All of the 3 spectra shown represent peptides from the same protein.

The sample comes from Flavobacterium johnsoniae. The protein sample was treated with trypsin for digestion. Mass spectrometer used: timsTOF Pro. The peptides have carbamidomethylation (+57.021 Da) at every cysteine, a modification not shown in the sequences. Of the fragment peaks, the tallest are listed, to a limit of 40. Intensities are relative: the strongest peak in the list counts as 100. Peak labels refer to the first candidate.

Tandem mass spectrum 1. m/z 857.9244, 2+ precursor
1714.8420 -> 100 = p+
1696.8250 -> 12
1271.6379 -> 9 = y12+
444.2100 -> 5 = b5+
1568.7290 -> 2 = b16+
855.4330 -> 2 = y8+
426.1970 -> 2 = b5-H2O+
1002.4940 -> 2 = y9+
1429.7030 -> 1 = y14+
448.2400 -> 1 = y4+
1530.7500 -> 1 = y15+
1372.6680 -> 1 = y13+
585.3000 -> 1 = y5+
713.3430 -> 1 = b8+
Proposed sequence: SPTGTPTAFGNVHSVDK (prob. 0.99)

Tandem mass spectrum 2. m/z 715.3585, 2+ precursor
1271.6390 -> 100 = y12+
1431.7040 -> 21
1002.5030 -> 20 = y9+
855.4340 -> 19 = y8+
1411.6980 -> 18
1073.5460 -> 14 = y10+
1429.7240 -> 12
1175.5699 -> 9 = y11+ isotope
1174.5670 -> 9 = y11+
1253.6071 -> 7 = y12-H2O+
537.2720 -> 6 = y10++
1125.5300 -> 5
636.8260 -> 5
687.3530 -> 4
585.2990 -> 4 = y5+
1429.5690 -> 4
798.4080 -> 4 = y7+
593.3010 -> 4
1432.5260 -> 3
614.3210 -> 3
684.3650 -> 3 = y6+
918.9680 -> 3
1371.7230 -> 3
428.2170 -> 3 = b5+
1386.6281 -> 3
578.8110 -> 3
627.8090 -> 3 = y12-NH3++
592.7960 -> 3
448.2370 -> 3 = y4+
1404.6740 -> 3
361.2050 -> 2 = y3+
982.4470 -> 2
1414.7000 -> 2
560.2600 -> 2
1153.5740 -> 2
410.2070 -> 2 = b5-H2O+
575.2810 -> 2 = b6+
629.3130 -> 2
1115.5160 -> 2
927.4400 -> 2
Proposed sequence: GTPTAFGNVHSVDK (prob. 0.99)

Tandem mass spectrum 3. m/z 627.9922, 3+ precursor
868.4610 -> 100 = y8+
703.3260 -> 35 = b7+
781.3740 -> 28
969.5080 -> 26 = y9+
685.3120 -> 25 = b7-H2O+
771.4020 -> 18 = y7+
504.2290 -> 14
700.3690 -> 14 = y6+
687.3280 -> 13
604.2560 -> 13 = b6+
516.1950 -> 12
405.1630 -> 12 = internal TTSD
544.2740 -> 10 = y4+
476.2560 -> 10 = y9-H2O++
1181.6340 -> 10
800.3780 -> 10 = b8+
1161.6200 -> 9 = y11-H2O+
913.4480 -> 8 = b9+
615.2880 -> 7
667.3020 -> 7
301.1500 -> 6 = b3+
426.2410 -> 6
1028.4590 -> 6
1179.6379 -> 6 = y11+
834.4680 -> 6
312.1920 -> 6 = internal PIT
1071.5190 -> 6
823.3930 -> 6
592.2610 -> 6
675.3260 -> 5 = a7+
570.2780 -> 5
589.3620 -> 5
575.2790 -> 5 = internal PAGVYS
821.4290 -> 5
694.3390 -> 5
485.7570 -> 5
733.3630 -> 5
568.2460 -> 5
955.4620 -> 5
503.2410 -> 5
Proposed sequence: AQTTSDVPITPAGVYSFK (prob. 0.99)

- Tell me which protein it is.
  Outer membrane protein beta-barrel domain-containing protein (Fjoh_1311, A5FKD0).

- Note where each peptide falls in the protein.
  AQTTSDVPITPAGVYSFK (110-127), SPTGTPTAFGNVHSVDK (180-196), GTPTAFGNVHSVDK (183-196).

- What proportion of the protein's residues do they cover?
  The peptides cover 35 of the 308 residues, i.e. 11%.